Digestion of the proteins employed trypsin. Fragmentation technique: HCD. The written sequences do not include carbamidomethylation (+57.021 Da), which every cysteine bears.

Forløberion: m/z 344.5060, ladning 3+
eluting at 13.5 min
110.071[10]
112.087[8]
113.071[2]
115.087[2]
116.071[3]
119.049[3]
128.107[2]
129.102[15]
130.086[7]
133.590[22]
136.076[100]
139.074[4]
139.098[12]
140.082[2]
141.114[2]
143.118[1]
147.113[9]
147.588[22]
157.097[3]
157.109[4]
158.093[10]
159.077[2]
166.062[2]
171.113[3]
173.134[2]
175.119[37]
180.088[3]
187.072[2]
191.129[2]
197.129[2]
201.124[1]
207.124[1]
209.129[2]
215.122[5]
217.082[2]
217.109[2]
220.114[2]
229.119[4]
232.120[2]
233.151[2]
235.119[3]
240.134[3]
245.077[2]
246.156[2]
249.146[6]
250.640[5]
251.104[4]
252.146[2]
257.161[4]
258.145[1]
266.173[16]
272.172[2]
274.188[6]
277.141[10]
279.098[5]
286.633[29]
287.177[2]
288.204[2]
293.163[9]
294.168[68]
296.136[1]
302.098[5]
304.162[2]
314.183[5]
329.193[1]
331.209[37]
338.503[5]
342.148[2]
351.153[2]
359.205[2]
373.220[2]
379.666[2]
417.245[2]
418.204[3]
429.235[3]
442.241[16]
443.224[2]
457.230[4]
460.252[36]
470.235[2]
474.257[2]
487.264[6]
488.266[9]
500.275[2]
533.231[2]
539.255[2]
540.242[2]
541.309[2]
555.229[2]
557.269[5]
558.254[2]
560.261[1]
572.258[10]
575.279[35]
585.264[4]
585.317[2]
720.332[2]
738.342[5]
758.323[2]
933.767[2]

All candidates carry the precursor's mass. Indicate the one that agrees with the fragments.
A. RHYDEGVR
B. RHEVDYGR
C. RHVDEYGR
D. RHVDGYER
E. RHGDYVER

Candidate A.

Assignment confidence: almost certain, 99%
Peaks accounted for:
y1	175.119
y2	274.188
y3	331.209
y4	460.252
y5	575.279
y6	738.342
b2	294.168
b2^2	147.588
b3	457.230
b3^2	229.119
b4	572.258
b4^2	286.633
b5^2	351.153
b6	758.323
b6^2	379.666
y1-H2O	157.109
y1-NH3	158.093
y2-NH3	257.161
y3-NH3	314.183
y4-H2O	442.241
y4-NH3	443.224
y5-H2O	557.269
y5-NH3	558.254
y6-H2O	720.332
b2-NH3	277.141
b2-NH3^2	139.074
b3-H2O^2	220.114
b4-NH3	555.229
b5-H2O^2	342.148
a2	266.173
a3	429.235
precursor-H2O^3	338.503
internal GV-CO	129.102
internal GV	157.097
internal EG-CO	159.077
internal EG	187.072
internal DE-CO	217.082
internal DE	245.077
internal YD-CO	251.104
internal YD	279.098
internal DEG	302.098
immonium H	110.071
immonium R-NH3	112.087
immonium Y	136.076